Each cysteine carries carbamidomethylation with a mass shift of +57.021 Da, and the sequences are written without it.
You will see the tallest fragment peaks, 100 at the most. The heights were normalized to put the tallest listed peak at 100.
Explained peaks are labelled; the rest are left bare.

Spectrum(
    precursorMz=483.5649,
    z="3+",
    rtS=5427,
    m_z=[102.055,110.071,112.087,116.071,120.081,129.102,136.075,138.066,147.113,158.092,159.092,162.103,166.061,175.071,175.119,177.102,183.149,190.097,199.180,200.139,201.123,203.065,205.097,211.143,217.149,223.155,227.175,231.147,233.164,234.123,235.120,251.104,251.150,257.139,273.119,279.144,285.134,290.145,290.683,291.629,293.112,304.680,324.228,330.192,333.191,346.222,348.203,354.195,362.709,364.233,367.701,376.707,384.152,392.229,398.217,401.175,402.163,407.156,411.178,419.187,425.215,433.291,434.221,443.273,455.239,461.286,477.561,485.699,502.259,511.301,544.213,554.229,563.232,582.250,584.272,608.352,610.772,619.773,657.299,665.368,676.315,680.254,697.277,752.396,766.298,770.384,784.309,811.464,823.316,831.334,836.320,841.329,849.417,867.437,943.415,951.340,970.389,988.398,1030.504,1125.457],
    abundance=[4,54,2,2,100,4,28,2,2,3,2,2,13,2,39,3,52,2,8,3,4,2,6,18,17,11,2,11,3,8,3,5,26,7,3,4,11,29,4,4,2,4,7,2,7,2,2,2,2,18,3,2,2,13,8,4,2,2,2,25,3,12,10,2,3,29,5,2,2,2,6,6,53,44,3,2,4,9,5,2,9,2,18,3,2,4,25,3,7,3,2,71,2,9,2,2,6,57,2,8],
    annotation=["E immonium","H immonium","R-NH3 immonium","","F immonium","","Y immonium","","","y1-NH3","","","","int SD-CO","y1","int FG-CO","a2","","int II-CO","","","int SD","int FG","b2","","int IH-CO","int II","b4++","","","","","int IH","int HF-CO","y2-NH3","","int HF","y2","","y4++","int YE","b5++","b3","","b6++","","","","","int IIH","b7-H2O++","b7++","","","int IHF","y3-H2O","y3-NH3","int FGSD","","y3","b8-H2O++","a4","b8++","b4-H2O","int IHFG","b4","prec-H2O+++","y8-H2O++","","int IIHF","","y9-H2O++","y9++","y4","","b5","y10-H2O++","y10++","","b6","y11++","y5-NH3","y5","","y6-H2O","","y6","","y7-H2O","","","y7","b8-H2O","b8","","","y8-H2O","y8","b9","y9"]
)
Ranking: {"PIIHFGSDYEDR": 0.99}
Formula: C65H93N17O21
Intensity explained: 87%
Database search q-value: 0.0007
Residues whose order the peaks leave open: none

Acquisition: The sample was prepared from Homo sapiens. Recorded for this sample: strain: MiaPaCa-2; material: cell lysate immunoprecipitate; genotype: GFP-NUPR1 overexpression; treatment: control (complete DMEM); time: 24 h; extract: anti-GFP immunoprecipitation (GFP-Trap). Digestion protease: trypsin. How were the spectra acquired? On Q Exactive Plus, using HCD.